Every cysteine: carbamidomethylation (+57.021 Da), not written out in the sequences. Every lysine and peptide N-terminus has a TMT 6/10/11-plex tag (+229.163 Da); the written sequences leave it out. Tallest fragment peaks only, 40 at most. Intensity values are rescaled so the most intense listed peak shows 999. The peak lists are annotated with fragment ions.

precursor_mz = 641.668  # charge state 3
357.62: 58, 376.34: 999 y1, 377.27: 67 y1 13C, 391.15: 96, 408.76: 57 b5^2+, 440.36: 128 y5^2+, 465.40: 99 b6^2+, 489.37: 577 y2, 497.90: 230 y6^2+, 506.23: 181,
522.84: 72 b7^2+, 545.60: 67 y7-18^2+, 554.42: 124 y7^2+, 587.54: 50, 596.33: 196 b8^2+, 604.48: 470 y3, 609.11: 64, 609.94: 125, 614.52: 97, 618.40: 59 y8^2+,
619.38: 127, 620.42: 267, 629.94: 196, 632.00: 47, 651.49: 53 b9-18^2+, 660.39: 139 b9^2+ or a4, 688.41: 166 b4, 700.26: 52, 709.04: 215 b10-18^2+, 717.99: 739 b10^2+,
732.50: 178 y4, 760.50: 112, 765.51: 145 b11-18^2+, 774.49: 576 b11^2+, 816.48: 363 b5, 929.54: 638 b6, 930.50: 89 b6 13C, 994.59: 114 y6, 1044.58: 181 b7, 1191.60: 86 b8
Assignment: QNSEQIDM(ox)QDIK
Estimated confidence: firm, 99%
Competing matches: -
Chemical formula: C74[13C]8H137N19[15N]2O29S; Matched intensity: 82%; Backbone bonds with an ion: 8 of 11; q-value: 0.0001

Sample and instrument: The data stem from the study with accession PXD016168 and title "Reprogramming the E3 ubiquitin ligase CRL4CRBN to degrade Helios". The sample originates from Homo sapiens. The sample: run type: fraction series; strain: Jurkat; material: cells; health: T-cell acute lymphoblastic leukemia cell line; time: 4 hours; tmt channels: vehicle (DMSO) x3, ALV1 1 µM, ALV2 1 µM; fraction: 10. Cleavage enzyme: trypsin. Fragmentation: CID; instrument: Orbitrap Fusion Lumos. Expect fragment mass errors of up to 0.5 m/z.